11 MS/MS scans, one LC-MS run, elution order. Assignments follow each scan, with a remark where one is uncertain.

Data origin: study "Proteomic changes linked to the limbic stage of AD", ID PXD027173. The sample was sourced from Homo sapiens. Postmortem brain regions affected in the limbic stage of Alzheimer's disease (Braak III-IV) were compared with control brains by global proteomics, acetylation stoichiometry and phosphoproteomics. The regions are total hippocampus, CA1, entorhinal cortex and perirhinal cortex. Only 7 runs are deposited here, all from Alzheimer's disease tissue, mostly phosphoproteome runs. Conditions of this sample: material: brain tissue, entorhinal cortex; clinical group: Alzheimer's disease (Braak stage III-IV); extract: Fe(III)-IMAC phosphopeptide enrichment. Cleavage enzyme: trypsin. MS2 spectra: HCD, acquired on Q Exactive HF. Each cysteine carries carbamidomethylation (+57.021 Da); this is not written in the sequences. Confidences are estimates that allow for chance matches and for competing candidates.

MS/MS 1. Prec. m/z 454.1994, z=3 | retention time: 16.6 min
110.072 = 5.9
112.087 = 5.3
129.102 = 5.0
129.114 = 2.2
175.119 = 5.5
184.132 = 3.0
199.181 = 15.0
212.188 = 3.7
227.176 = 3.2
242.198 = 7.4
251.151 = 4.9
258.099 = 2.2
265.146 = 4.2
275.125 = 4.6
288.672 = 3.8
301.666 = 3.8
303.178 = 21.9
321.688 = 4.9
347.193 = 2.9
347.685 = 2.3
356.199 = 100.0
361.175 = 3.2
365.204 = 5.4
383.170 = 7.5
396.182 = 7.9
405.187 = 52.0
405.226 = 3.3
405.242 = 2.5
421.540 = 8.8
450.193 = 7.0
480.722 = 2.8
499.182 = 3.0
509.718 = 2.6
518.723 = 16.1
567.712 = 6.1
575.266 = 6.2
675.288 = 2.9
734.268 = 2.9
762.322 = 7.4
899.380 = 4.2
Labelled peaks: 175.12 is y1 +R | 303.18 is y2 +Q | 275.13 is y4^2 +MD | 499.18 is y8^2 | 567.71 is y9^2 +H | 227.18 is b2 +II | 251.15 is b4^2 +HH | 675.29 is y6-H3PO4 | 762.32 is y7-H3PO4 | 899.38 is y8-H3PO4 | 450.19 is y8-H3PO4^2 | 518.72 is y9-H3PO4^2 | 575.27 is y10-H3PO4^2 | 480.72 is b9-H3PO4^2 | 199.18 is a2 | 421.54 is precursor-H3PO4^3 | 110.07 is H immonium | 112.09 is R-NH3 immonium | 129.11 is R immonium
Best candidate: IIHHSGS(ph)MDQR
Confidence: moderate
Other candidates: IIHHS(ph)GSMDQR, very weak
Too few site-determining ions to place the modification firmly.
From protein: 1-phosphatidylinositol 4,5-bisphosphate phosphodiesterase delta-1 (PLCD1, P51178); Observed mass: 1359.576 Da

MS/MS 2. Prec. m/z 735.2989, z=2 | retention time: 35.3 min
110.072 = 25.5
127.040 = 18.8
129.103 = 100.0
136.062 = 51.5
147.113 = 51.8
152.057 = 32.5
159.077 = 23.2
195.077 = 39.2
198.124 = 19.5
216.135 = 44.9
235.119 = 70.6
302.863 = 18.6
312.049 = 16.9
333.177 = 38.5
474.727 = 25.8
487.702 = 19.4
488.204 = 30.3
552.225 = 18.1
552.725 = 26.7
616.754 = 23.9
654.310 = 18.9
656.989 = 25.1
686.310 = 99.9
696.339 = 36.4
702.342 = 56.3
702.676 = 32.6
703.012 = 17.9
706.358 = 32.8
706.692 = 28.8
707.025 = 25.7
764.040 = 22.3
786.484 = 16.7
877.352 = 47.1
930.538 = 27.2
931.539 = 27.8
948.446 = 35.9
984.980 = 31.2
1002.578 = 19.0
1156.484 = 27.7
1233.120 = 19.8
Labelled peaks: 147.11 is y1 +K | 333.18 is y3 +GE | 216.14 is b2 +SK | 129.10 is y1-H2O | 1156.48 is y10-H3PO4 | 198.12 is b2-H2O | 686.31 is precursor-H3PO4^2
Best candidate: SKS(ph)EM(ox)SYIDGEK
Confidence: moderate
Other candidates: SKSEM(ox)S(ph)YIDGEK, very weak
Too few site-determining ions to place the modification firmly.
From protein: Sorbin and SH3 domain-containing protein 1 (SORBS1, Q9BX66); Observed mass: 1468.583 Da

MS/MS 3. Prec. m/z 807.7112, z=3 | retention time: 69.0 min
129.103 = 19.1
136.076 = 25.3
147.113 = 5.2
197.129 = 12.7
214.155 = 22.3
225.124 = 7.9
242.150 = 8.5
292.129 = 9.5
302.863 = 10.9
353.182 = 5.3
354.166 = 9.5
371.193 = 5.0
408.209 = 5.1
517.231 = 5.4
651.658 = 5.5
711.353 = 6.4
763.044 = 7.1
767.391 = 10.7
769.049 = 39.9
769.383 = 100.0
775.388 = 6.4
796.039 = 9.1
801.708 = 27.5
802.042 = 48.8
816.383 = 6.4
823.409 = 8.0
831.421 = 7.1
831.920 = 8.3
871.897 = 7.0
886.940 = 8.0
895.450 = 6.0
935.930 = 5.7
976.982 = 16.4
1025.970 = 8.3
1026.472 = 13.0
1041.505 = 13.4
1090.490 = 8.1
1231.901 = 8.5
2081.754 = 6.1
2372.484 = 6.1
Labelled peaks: 147.11 is y1 +K | 408.21 is y4 +SSS | 816.38 is y14^2 | 1025.97 is y17^2 +YQQ | 1090.49 is y18^2 +E | 242.15 is b2 +QL | 371.19 is b3 +E | 129.10 is y1-H2O | 767.39 is y14-H3PO4^2 | 831.42 is y15-H3PO4^2 | 871.90 is y15-NH3^2 | 895.45 is y16-H3PO4^2 | 935.93 is y16-NH3^2 | 976.98 is y17-H3PO4^2 | 1041.51 is y18-H3PO4^2 | 225.12 is b2-NH3 | 353.18 is b3-H2O | 354.17 is b3-NH3 | 517.23 is b4-NH3 | 214.16 is a2 | 801.71 is precursor-H2O^3 | 802.04 is precursor-NH3^3 | 292.13 is internal YQ | 136.08 is Y immonium | 831.92 is y15-H3PO4^2 isotope | 1026.47 is y17^2 isotope
Best candidate: QLEYQQLEDDKLS(ph)QKSSSSK
Confidence: weak
Other candidates: QLEYQQLEDDKLSQKS(ph)SSSK, weak
Too few site-determining ions to place the modification firmly.
Observed mass: 2420.112 Da

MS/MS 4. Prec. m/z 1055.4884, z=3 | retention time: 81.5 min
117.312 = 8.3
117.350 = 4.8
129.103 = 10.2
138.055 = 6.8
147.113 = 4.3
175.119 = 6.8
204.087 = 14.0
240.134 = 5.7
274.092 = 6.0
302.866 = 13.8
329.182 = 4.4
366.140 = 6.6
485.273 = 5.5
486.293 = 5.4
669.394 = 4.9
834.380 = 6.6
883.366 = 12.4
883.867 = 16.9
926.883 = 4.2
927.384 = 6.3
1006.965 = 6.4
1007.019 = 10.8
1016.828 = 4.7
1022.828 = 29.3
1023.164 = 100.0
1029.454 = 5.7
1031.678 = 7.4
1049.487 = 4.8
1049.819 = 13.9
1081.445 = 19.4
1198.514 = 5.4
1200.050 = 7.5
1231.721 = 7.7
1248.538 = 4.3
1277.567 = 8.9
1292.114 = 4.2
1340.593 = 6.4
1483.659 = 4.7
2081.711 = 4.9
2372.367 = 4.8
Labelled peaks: 175.12 is y1 +R | 1248.54 is y24^2 | 1340.59 is y26^2 +AL | 329.18 is b3 +KAE | 485.27 is b5 +GV | 669.39 is b7 +AL | 1022.83 is precursor-H3PO4^3 | 1049.49 is precursor-H2O^3 | 1049.82 is precursor-NH3^3 | 1023.16 is precursor-H3PO4^3 isotope
Best candidate: KAEGVALTNATGAVESTSQAGDRGSVS(ph)SYDR
Confidence: very weak
Other candidates: KAEGVALTNATGAVESTSQAGDRGSVSS(ph)YDR, very weak; KAEGVALTNATGAVESTSQAGDRGSVSSY(ph)DR, very weak; KAEGVALTNATGAVESTSQAGDRGS(ph)VSSYDR, very weak
Too few site-determining ions to place the modification firmly.
Observed mass: 3163.443 Da

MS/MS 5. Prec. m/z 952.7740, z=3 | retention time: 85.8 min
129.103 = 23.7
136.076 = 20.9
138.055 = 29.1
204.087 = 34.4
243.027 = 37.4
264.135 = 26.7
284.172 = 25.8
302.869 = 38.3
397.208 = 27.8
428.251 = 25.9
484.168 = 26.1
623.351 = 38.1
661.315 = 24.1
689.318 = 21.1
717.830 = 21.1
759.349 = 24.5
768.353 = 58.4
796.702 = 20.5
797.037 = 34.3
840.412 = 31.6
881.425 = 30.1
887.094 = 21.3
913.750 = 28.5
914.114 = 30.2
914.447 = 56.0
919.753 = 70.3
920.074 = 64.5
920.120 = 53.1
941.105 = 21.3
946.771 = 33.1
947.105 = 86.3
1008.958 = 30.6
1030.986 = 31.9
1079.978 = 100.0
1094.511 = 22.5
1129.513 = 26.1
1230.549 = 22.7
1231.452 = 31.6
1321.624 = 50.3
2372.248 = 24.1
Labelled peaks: 284.17 is y2 +HK | 623.35 is y5 +PEL | 1321.62 is y11 | 661.32 is y11^2 | 1008.96 is y18^2 | 919.75 is y26^3 | 397.21 is b4 | 840.41 is b9 | 689.32 is b14^2 | 717.83 is b15^2 +G | 768.35 is b16^2 +T | 129.10 is y1-H2O | 759.35 is b16-H2O^2 | 920.12 is precursor-H3PO4^3 | 946.77 is precursor-H2O^3 | 947.11 is precursor-NH3^3 | 136.08 is Y immonium
Best candidate: VPAEGSEGLPESHSGTPGY(ph)LTSPELHK
Confidence: weak
Other candidates: VPAEGSEGLPESHSGTPGYLTS(ph)PELHK, very weak
Too few site-determining ions to place the modification firmly.
From protein: Ectopic P granules protein 5 homolog (EPG5, Q9HCE0); Observed mass: 2855.300 Da

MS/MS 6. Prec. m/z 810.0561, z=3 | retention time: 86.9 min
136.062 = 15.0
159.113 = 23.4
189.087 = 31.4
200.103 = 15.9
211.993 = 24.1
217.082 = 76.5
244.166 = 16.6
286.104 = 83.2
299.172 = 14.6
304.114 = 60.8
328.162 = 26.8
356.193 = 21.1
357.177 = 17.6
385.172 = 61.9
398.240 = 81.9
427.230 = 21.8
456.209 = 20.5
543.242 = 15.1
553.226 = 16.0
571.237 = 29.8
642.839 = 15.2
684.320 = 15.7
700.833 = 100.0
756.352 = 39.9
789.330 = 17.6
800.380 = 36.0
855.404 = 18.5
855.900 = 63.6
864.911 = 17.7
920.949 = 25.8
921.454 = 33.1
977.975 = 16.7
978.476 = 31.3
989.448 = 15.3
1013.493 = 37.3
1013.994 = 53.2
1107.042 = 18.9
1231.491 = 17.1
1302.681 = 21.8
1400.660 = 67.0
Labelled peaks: 244.17 is y2 +PK | 398.24 is y4 +PG | 789.33 is y7 +HSS(ph) | 989.45 is y9 +SI | 1400.66 is y13 | 700.83 is y13^2 | 800.38 is y15^2 +AQ | 920.95 is y17^2 +LQ | 977.98 is y18^2 +N | 1013.49 is y19^2 +A | 217.08 is b2 +SE | 304.11 is b3 +S | 543.24 is y10-H2O^2 | 1302.68 is y13-H3PO4 | 756.35 is y14-NH3^2 | 855.40 is y16-H2O^2 | 855.90 is y16-NH3^2 | 286.10 is b3-H2O | 385.17 is b4-H2O | 456.21 is b5-H2O | 571.24 is b6-NH3 | 684.32 is b7-NH3 | 189.09 is a2 | 200.10 is internal QA | 299.17 is internal ANL | 328.16 is internal QAQ | 356.19 is internal NLQ | 427.23 is internal ANLQ | 921.45 is y17^2 isotope | 978.48 is y18^2 isotope | 1013.99 is y19^2 isotope
Best candidate: SESVANLQAQPSLNSIHSS(ph)PGPK
Confidence: moderate
Other candidates: SESVANLQAQPSLNSIHS(ph)SPGPK, very weak
Too few site-determining ions to place the modification firmly.
From protein: Kalirin (KALRN, O60229); Observed mass: 2427.146 Da

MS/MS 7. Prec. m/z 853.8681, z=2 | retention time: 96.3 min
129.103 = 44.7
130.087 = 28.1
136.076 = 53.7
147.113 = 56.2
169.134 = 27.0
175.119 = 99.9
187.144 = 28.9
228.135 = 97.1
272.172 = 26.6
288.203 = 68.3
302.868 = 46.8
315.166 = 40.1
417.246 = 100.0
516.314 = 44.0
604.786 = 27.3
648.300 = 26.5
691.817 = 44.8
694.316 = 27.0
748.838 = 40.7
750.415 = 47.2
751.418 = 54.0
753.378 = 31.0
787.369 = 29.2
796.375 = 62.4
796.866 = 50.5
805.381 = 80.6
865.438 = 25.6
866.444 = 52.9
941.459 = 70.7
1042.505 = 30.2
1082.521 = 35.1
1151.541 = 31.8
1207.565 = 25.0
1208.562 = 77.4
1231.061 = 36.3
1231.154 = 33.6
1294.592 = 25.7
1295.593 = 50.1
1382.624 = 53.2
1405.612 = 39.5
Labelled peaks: 175.12 is y1 +R | 288.20 is y2 +I | 417.25 is y3 +E | 516.31 is y4 +V | 750.42 is y6 +SF | 865.44 is y7 +D | 228.14 is b2 +LN | 315.17 is b3 +S | 1207.57 is y11-H3PO4 | 1294.59 is y12-H3PO4
Best candidate: LNSSGSS(ph)EDSFVEIR
Confidence: weak
Other candidates: LNSSGS(ph)SEDSFVEIR, weak
Too few site-determining ions to place the modification firmly.
From protein: Optineurin (OPTN, Q96CV9); Observed mass: 1705.722 Da

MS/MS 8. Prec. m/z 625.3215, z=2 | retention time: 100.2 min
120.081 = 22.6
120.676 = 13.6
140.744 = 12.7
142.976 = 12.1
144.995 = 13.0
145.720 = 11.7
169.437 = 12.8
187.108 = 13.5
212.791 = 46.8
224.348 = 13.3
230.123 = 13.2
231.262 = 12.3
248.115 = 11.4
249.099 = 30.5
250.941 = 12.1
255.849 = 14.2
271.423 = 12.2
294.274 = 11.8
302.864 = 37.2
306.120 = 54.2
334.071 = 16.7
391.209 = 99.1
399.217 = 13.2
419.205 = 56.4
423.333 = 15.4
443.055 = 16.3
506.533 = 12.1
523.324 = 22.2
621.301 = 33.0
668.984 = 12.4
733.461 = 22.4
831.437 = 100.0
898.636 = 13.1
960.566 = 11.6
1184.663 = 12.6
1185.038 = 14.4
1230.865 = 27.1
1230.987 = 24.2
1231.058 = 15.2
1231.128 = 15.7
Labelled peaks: 621.30 is y5 | 831.44 is y7 +PI | 249.10 is b2 +(pyro)-QH | 306.12 is b3 +G | 419.21 is b4 +I | 523.32 is y5-H3PO4 | 733.46 is y7-H3PO4 | 391.21 is a4
Best candidate: (pyro)-QHGIPIPVT(ph)PK
Confidence: strong
Other candidates: none
PTMs: cyclisation to pyroglutamate on the N-terminus and phosphorylation on T9; Calculated mass: 1248.6268 Da; From protein: Argininosuccinate synthase (ASS1, P00966); Observed mass: 1248.628 Da; Order taken from the database: Q1-H2, P5-I6, P7-K11

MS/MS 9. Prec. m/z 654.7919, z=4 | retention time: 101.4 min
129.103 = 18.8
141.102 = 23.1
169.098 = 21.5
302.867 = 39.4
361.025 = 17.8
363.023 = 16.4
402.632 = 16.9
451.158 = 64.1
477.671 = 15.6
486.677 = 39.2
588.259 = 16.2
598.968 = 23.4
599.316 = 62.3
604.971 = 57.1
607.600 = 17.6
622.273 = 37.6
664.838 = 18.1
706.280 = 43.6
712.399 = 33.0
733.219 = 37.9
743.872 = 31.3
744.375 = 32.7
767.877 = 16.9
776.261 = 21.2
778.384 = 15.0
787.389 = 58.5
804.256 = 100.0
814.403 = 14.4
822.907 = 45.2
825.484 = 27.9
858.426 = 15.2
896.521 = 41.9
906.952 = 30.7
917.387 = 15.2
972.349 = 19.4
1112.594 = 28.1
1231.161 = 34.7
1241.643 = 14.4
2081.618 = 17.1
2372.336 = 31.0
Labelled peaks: 599.32 is y5 | 712.40 is y6 +I | 825.48 is y7 +L | 896.52 is y8 +A | 1112.59 is y10 +SE | 1241.64 is y11 +E | 664.84 is y12^2 +S | 743.87 is y14^2 +GT | 787.39 is y15^2 +S | 822.91 is y16^2 +A | 858.43 is y17^2 +A | 906.95 is y18^2 +P | 604.97 is y18^3 | 733.22 is b6 | 804.26 is b7 +A | 402.63 is b7^2 | 451.16 is b8^2 +P | 972.35 is b9 +A | 486.68 is b9^2 | 129.10 is y1-H2O | 778.38 is y15-H2O^2 | 706.28 is b7-H3PO4 | 477.67 is b9-H2O^2 | 776.26 is a7 | 141.10 is internal AP-CO | 169.10 is internal AP | 744.38 is y14^2 isotope
Best candidate: DTHS(ph)PDAPAASGTSESEALISHLDK
Confidence: strong
Other candidates: DT(ph)HSPDAPAASGTSESEALISHLDK, very weak
Too few site-determining ions to place the modification firmly.
PTMs: phosphorylation on S4; Calculated mass: 2615.1388 Da; From protein: Protein prune homolog 2 (PRUNE2, Q8WUY3); Observed mass: 2615.138 Da; Order taken from the database: D1-D6, G12-T13, S16-E17, S21-K25

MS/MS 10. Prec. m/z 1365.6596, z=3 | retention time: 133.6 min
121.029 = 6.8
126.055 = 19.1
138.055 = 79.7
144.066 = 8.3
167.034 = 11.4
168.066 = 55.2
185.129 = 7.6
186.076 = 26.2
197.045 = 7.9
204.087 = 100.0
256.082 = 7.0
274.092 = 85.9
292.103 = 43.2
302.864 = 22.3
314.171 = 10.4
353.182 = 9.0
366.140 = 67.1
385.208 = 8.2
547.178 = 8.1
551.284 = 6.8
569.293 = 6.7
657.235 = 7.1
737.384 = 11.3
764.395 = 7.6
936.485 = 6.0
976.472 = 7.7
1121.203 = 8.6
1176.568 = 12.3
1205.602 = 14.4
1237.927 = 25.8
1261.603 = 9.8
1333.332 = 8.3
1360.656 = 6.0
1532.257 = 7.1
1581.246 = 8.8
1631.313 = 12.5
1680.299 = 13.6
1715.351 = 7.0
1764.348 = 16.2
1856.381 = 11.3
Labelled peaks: 764.40 is y6 | 976.47 is y8 +PD | 185.13 is b2 +LA | 314.17 is b3 +E | 385.21 is b4 +A | 569.29 is b6 +PS | 737.38 is b8 +PA | 551.28 is b6-H2O
Best candidate: LAEAPSPAPTPSPTPVEDLGPQTSTSPGRLS(ph)PDFAEELR
Confidence: very weak
Other candidates: LAEAPSPAPTPSPTPVEDLGPQTSTS(ph)PGRLSPDFAEELR, very weak; LAEAPSPAPTPSPT(ph)PVEDLGPQTSTSPGRLSPDFAEELR, very weak
Too few site-determining ions to place the modification firmly.
Observed mass: 4093.957 Da

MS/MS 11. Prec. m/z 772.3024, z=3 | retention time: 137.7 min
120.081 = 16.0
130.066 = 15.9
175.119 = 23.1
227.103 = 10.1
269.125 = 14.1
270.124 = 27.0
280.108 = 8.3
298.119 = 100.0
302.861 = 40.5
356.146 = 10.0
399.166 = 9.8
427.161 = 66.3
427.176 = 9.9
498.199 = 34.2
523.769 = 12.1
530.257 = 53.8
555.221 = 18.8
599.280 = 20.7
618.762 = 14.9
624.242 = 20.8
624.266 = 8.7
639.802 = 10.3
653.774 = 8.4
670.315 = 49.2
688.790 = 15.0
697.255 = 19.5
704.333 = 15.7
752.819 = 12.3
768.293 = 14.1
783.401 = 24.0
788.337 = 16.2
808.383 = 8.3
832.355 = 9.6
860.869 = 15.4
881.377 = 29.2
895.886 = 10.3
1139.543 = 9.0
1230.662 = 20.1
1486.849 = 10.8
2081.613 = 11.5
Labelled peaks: 175.12 is y1 +R | 530.26 is y4 +PEE | 697.26 is y5 +S(ph) | 768.29 is y6 +A | 881.38 is y7 +L | 618.76 is y10^2 +PEE | 298.12 is b2 +(pyro)-QW | 427.16 is b3 +E | 498.20 is b4 +A | 555.22 is b5 +G | 599.28 is y5-H3PO4 | 670.32 is y6-H3PO4 | 783.40 is y7-H3PO4 | 688.79 is y12-H3PO4^2 | 752.82 is y14-H3PO4^2 | 788.34 is y15-H3PO4^2 | 895.89 is y18-H3PO4^2 | 280.11 is b2-H2O | 624.24 is b6-H2O | 270.12 is a2 | 399.17 is a3 | 227.10 is internal PE | 356.15 is internal PEE
Best candidate: (pyro)-QWEAGSAGAAS(ph)PEELAS(ph)PEER
Confidence: very strong
Other candidates: none
PTMs: cyclisation to pyroglutamate on the N-terminus, phosphorylation on S11 and phosphorylation on S17; Calculated mass: 2313.8828 Da; From protein: Kelch repeat and BTB domain-containing protein 11 (KBTBD11, O94819); Observed mass: 2313.885 Da; Order taken from the database: Q1-W2, S6-S11, P12-E14, P18-E20